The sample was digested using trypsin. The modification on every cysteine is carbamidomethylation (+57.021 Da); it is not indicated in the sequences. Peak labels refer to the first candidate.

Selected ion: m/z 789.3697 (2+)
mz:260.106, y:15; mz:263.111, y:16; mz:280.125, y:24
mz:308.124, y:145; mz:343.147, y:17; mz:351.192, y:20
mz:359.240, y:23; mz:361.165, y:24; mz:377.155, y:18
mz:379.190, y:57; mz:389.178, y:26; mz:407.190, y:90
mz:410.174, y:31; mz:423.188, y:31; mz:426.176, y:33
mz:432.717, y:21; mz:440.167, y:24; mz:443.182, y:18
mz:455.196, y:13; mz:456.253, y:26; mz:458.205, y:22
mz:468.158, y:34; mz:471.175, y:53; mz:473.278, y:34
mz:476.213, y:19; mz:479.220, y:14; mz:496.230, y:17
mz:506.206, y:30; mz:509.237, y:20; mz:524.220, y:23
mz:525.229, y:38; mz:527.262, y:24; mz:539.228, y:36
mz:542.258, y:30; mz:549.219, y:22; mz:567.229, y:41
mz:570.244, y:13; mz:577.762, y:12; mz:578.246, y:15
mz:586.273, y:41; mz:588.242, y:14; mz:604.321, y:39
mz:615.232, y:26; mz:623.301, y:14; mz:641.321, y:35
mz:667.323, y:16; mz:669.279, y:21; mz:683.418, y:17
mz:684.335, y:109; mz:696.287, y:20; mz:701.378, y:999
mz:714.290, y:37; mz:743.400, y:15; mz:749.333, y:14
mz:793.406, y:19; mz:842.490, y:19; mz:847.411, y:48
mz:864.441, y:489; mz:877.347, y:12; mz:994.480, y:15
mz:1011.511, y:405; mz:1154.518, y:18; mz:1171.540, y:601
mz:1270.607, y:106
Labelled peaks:
260.106,internal-VC
280.125,a3
308.124,b3
359.240,y2
389.178,b4-H2O
407.190,b4
432.717,y6^2
456.253,y3-NH3
473.278,y3
506.206,internal-YPMN
527.262,internal-PMNK[+56.0262]
539.228,a5
549.219,b5-H2O
567.229,b5
577.762,y8-NH3^2
586.273,y8^2
604.321,y4
696.287,b6-H2O
701.378,y5
714.290,b6
847.411,y6-NH3
864.441,y6
877.347,b7
994.480,y7-NH3
1011.511,y7
1154.518,y8-NH3
1171.540,y8
1270.607,y9
Putative peptide: SGYVCFYPMNK[+56.0262]R
Estimated probability: 90%
Modified residues: propionylation on K11 | Calculated mass: 1576.7167 Da | Precursor mass error: +5.2 ppm | Backbone bonds with an ion: 8 of 11 | Observed mass: 1576.725 Da | Stretches of unproven order: S1-Y3, K11-R12